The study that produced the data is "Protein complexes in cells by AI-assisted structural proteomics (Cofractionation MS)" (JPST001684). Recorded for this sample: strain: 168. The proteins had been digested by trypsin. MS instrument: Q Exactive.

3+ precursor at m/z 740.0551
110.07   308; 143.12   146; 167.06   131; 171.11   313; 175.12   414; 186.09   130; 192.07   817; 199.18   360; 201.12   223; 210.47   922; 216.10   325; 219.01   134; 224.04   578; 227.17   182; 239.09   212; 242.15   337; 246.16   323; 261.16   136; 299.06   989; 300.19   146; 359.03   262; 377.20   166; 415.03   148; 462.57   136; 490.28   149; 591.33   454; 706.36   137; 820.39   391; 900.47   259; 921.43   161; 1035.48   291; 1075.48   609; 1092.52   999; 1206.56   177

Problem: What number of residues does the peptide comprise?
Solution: A total of 21 residues.

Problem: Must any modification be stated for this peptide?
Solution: None.

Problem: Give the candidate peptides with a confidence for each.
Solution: ISANSQSVLLIGNTNDTIMAR, probability 0.99

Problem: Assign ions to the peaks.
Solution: 175.12 [y1], 246.16 [y2], 377.20 [y3], 490.28 [y4], 591.33 [y5], 706.36 [y6], 820.39 [y7], 921.43 [y8], 1035.48 [y9], 1092.52 [y10], 201.12 [b2], 900.47 [b9], 1075.48 [y10-NH3], 300.19 [internal SVL]

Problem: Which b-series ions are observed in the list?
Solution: b2 and b9.